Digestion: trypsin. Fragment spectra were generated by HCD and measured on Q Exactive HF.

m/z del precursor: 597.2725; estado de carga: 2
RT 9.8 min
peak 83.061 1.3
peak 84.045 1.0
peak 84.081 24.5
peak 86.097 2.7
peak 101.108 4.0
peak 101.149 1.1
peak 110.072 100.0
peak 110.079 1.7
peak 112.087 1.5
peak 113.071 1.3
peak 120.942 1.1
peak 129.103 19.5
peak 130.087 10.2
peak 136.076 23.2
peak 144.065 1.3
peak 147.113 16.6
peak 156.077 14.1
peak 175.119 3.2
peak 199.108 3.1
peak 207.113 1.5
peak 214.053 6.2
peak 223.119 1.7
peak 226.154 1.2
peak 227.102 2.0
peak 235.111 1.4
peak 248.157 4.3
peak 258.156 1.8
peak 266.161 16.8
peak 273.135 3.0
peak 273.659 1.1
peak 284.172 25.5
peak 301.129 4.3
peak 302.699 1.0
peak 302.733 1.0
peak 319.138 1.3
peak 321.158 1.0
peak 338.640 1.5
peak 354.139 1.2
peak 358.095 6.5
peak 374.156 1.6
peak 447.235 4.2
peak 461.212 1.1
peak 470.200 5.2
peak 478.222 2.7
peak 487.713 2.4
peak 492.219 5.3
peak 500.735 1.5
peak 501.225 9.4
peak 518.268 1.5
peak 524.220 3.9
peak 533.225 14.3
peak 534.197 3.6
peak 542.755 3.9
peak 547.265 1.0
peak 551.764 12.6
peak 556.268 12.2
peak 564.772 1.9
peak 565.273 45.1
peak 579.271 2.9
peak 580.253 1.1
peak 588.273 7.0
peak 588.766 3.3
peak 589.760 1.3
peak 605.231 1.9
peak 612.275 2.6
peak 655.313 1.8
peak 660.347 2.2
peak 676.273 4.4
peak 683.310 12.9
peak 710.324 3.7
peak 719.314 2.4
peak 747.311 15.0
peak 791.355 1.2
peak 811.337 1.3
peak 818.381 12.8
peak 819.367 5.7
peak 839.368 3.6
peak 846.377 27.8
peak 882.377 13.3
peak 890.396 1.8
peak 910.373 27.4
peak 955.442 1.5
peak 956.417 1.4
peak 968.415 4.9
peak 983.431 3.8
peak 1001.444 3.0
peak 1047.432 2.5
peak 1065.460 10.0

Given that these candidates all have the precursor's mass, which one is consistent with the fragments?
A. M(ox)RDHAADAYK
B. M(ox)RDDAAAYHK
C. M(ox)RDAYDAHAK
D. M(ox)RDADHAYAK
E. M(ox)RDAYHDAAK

Answer: B, M(ox)RDDAAAYHK.

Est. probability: 99%
Matched peaks:
y1	147.113
y2	284.172
y3	447.235
y4	518.268
y6	660.347
y8	890.396
b4	534.197
b5	605.231
b6	676.273
b6++	338.640
b7	747.311
b7++	374.156
b8	910.373
b9	1047.432
b9++	524.220
y1-H2O	129.103
y1-NH3	130.087
y2-H2O	266.161
b4-CH4SO	470.200
b6-CH4SO	612.275
b7-CH4SO	683.310
b8-CH4SO	846.377
b9-CH4SO	983.431
a7	719.314
a8	882.377
precursor-CH4SO++	565.273
precursor-H2O++	588.273
YH-CO internal	273.135
YH internal	301.129
imm. K-NH3	84.081
imm. K	101.108
imm. H	110.072
imm. R-NH3	112.087
imm. Y	136.076